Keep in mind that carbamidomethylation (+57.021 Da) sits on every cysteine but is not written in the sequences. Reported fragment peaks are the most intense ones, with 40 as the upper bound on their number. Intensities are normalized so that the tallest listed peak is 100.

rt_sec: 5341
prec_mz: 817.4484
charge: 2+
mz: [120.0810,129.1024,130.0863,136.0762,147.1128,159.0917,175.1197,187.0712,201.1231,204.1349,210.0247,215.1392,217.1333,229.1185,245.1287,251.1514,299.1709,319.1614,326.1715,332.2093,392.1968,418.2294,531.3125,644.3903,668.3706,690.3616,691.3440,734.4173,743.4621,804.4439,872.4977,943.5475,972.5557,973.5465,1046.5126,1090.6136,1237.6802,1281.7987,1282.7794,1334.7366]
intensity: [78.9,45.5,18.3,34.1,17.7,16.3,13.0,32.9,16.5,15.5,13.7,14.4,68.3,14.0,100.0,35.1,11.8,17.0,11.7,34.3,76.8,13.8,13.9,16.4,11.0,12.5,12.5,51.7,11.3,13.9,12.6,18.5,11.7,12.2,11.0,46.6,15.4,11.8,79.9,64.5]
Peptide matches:
* Q(deam)GIPFFAQ(deam)VLLVDGK - low
* QGIPFFAQ(deam)VLLVDGK with an M+1 precursor - low
Source protein: Pregnancy zone protein (PZP, P20742)
Location: 357-371
Taxon: Homo sapiens
Neutral mass: 1632.882 Da
Peak labels (top candidate):
y1	147.1128
y2	204.1349
y3	319.1614
y4	418.2294
y5	531.3125
y6	644.3903
y7	743.4621
y9	943.5475
y10	1090.6136
y11	1237.6802
y12	1334.7366
b2	187.0712
b6	691.3440
y1-H2O	129.1024
y1-NH3	130.0863
int. PFF	392.1968
Imm-F	120.0810

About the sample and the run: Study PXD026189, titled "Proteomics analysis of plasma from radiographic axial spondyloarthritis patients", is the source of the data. The material is from Homo sapiens. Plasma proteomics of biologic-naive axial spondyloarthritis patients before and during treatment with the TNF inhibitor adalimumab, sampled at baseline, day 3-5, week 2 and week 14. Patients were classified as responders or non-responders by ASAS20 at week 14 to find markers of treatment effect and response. Plasma depleted of six abundant proteins (Hu6 affinity cartridge), short SDS-PAGE migration, single band excised, trypsin digestion, label-free LC-MS/MS on Q Exactive HF. Experimental condition: material: depleted plasma; treatment: adalimumab; clinical group: axial spondyloarthritis, responder. For digestion, trypsin was used. What were the spectra measured on? Q Exactive HF.